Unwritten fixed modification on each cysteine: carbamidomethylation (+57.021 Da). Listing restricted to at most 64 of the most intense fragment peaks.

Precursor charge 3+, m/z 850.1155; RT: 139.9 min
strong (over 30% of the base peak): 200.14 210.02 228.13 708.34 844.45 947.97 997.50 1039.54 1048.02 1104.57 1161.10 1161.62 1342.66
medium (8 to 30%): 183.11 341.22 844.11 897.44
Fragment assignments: 1039.54 is y10+, 1342.66 is y13+, 897.44 is y18++, 947.97 is y19++, 997.50 is y20++, 1048.02 is y21++, 1104.57 is y22++, 1161.10 is y23++, 228.13 is b2+, 341.22 is b3+, 200.14 is a2+, 844.11 is prec-H2O+++, 844.45 is prec-NH3+++
ID: QVLLTVTGVSAHSSEPESGINPVAR
P(correct): 0.90
Competing matches: none
Theoretical neutral mass: 2547.3293 Da
Precursor error: -1.8 ppm
Backbone bonds with an ion: 8 of 24
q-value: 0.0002
From protein: Dipeptidase (PP_0203, Q88RC9)
Protein positions: 354-378
Precursor neutral mass: 2547.325 Da
Residues whose order the peaks leave open: Q1-V2, G8-H12, S13-E15, P16-R25

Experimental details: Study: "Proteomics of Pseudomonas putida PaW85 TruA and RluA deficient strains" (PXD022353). Sampled organism(s): Pseudomonas putida KT2440. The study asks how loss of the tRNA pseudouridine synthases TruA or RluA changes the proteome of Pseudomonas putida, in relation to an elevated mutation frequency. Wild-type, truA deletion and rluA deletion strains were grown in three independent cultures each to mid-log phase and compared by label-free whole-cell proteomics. Sample details: strain: PaW85 (KT2440 isogenic); material: whole cells; genotype: rluA deletion; medium: M9 glucose + casamino acids; time: mid-log phase. The proteins were cleaved with trypsin. Run on LTQ Orbitrap XL.